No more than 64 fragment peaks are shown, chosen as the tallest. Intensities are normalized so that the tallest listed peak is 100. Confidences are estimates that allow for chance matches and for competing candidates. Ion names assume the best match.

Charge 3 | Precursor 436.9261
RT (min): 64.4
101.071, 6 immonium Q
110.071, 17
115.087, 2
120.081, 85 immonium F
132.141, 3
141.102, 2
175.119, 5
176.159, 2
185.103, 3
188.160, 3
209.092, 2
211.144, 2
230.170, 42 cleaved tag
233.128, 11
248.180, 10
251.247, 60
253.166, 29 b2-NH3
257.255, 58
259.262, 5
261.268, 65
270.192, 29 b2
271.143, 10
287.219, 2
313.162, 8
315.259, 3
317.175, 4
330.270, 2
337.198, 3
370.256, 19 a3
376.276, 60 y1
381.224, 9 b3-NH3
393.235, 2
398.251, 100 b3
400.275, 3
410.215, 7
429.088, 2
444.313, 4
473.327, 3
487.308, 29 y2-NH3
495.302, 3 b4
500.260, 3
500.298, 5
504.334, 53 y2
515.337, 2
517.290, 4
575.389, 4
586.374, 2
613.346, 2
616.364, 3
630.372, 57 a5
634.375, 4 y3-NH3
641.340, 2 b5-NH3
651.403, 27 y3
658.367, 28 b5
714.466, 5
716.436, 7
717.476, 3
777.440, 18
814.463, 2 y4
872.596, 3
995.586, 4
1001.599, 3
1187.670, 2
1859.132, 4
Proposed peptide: LRQPYFQK[TMT6plex] (99%)
PTMs: a TMT 6/10/11-plex tag on K8; Chemical formula: C59[13C]4H98N15[15N]O14; Bond coverage: 6 of 7; Order not fixed by the main ion series: L1-R2

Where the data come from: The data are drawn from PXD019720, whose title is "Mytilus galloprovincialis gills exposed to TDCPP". Biological source: Mytilus galloprovincialis. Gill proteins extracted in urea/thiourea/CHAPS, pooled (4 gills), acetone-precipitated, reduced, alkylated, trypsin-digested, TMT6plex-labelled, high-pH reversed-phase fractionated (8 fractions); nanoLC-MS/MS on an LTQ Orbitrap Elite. Experimental condition: run type: fraction series; material: gills; mixed conditions: control, solvent control (acetone) and TDCPP 10 µg/L at 7 and 28 days; extract: high pH reversed-phase peptide fraction; fraction: fraction 6. Digested with trypsin. Data acquired on LTQ Orbitrap Elite.